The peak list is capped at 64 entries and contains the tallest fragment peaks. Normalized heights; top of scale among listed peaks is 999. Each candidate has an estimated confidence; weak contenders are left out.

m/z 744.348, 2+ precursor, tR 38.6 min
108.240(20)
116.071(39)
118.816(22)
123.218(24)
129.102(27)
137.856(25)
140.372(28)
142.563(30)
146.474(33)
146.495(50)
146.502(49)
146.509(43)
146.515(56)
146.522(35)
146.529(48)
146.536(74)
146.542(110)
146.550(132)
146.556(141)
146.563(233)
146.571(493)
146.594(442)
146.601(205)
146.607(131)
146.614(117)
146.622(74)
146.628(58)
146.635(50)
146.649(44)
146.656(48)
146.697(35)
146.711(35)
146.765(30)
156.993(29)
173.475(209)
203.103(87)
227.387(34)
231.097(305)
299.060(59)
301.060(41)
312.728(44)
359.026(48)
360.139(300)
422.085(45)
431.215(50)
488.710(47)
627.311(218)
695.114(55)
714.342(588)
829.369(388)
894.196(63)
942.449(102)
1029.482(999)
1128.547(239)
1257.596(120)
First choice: TEEVSLDSPEREP (99%)
Theoretical neutral mass: 1486.6787 Da
Cleavages seen: 8 of 12
Neutral mass: 1486.681 Da
Interpreted peaks:
108.240(20) [unknown]
116.071(39) [y1+]
118.816(22) [unknown]
123.218(24) [unknown]
129.102(27) [unknown]
137.856(25) [unknown]
140.372(28) [unknown]
142.563(30) [unknown]
146.474(33) [unknown]
146.495(50) [unknown]
146.502(49) [unknown]
146.509(43) [unknown]
146.515(56) [unknown]
146.522(35) [unknown]
146.529(48) [unknown]
146.536(74) [unknown]
146.542(110) [unknown]
146.550(132) [unknown]
146.556(141) [unknown]
146.563(233) [unknown]
146.571(493) [unknown]
146.594(442) [unknown]
146.601(205) [unknown]
146.607(131) [unknown]
146.614(117) [unknown]
146.622(74) [unknown]
146.628(58) [unknown]
146.635(50) [unknown]
146.649(44) [unknown]
146.656(48) [unknown]
146.697(35) [unknown]
146.711(35) [unknown]
146.765(30) [unknown]
156.993(29) [unknown]
173.475(209) [unknown]
203.103(87) [a2+]
227.387(34) [unknown]
231.097(305) [b2+]
299.060(59) [unknown]
301.060(41) [unknown]
312.728(44) [unknown]
359.026(48) [unknown]
360.139(300) [b3+]
422.085(45) [unknown]
431.215(50) [unknown]
488.710(47) [unknown]
627.311(218) [y5+]
695.114(55) [unknown]
714.342(588) [y6+]
829.369(388) [y7+]
894.196(63) [unknown]
942.449(102) [y8+]
1029.482(999) [y9+]
1128.547(239) [y10+]
1257.596(120) [y11+]

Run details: Sample: Homo sapiens. The peptides under study were measured in the absence of a protease digestion step. Which instrument? Orbitrap Fusion.